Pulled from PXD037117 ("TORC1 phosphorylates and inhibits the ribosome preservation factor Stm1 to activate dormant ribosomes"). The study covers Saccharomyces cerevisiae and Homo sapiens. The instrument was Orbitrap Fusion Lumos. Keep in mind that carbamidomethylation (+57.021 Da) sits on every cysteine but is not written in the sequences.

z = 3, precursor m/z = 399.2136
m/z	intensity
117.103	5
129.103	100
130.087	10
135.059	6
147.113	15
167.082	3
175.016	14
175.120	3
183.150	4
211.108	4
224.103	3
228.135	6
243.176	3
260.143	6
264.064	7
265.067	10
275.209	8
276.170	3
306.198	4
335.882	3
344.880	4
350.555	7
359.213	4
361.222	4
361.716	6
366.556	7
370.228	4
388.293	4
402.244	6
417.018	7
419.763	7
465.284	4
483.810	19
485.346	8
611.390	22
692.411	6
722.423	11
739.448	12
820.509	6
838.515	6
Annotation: 147.11 y(1)+, 275.21 y(2)+, 388.29 y(3)+, 485.35 y(4)+, 243.18 y(4)++, 260.14 b(2)+, 359.21 b(3)+, 129.10 y(1)-H2O+, 130.09 y(1)-NH3+, 611.39 y(6)-H3PO4+, 306.20 y(6)-H3PO4++, 739.45 y(7)-H3PO4+, 370.23 y(7)-H3PO4++, 838.52 y(8)-H3PO4+, 419.76 y(8)-H3PO4++, 483.81 y(9)-H3PO4++, 366.56 precursor-H3PO4+++
Sequence: MKVQGS(+79.97)PLKK [99%]
Mods: phosphorylation on S6; Molecular formula: C49H91N14O16PS; Theoretical neutral mass: 1194.6196 Da; Error: -0.5 ppm; Matched intensity: 64%; Bonds covered: 6 of 9